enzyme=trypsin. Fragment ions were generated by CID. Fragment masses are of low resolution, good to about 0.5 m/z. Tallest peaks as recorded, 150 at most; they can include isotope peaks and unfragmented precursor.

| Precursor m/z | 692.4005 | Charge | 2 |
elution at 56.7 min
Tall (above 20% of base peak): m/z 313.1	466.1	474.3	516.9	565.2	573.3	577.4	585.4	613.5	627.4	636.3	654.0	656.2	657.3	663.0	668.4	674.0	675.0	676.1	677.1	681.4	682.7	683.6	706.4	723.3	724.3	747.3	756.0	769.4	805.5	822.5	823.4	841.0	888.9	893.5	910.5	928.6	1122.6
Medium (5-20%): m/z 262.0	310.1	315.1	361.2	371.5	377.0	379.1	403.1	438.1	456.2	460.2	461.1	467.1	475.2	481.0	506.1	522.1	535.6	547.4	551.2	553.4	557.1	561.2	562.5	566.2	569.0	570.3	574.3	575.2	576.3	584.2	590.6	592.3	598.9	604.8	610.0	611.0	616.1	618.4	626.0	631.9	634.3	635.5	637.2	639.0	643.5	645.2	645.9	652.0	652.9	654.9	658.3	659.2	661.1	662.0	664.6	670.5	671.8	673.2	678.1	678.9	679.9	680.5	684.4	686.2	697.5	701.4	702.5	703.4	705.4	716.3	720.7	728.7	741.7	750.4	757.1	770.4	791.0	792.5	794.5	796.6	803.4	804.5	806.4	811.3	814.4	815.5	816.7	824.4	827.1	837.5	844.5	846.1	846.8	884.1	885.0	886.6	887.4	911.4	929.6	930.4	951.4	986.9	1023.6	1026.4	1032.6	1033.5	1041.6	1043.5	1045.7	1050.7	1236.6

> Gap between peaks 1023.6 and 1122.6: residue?
A residue mass of 99.1, that of valine (V), matches the observed gap of 99.0.

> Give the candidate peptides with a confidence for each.
VDQLNQLVIVSR [99%]

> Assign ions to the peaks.
262.0 is y2, 361.2 is y3, 474.3 is y4, 573.3 is y5, 814.4 is y7, 928.6 is y8, 1041.6 is y9, 570.3 is b5, 811.3 is b7, 910.5 is b8, 1023.6 is b9, 1122.6 is b10, 796.6 is y7-H2O, 553.4 is b5-NH3, 315.1 is a3, 683.6 is p-H2O²⁺, 475.2 is y4 iso1, 574.3 is y5 iso1, 911.4 is b8 iso1, 929.6 is y8 iso1